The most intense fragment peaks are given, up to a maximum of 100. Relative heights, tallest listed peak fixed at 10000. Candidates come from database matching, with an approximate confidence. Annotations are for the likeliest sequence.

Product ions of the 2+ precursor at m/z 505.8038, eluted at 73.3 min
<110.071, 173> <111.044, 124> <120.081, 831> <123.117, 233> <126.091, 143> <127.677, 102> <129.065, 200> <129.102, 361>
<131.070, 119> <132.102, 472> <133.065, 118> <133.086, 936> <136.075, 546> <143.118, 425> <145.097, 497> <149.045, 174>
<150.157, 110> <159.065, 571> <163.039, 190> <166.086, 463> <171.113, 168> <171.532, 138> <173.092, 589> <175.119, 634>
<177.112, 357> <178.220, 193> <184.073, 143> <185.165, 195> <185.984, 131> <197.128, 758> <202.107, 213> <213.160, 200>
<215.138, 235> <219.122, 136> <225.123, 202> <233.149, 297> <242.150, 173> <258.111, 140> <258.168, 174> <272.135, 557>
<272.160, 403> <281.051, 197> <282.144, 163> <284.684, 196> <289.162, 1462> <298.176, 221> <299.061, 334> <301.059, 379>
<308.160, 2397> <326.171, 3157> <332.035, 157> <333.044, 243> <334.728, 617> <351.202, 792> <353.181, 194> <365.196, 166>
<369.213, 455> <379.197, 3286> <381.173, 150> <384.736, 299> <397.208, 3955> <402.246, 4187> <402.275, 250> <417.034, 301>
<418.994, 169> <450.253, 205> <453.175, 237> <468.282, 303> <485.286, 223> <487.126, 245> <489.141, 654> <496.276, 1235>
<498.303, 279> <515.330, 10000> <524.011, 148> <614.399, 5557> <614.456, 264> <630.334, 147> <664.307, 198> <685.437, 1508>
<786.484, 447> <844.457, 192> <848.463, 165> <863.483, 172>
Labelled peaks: 143.118 internal-AV-28, 145.097 internal-TA-28, 171.113 internal-AV, 173.092 internal-TA, 175.119 y1, 185.165 internal-VI-28, 197.128 a2, 213.160 internal-VI, 215.138 internal-IT, 225.123 b2, 258.168 y4(2+), 272.135 y2-17, 272.160 internal-TAV, 289.162 y2, 298.176 a3, 308.160 b3-18, 326.171 b3, 369.213 a4, 379.197 b4-18, 384.736 y7-18(2+), 397.208 b4, 402.246 y3, 468.282 a5, 496.276 b5, 498.303 y4-17, 515.330 y4, 614.399 y5, 685.437 y6, 786.484 y7
Candidate: [Gln->pyro-Glu]-QITAVILNR (confidence 50%) or [Gln->pyro-Glu]-QITAVIINR (confidence 50%)
I/L variants: identical fragment masses.

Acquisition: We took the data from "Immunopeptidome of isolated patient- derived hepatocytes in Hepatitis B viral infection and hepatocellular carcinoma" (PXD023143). This one is from Homo sapiens. Sample details: extract: HLA-I bound peptides (immunoprecipitation). No protease was used to prepare these peptides. Tandem mass spectra were obtained on Orbitrap Fusion Lumos by means of HCD fragmentation.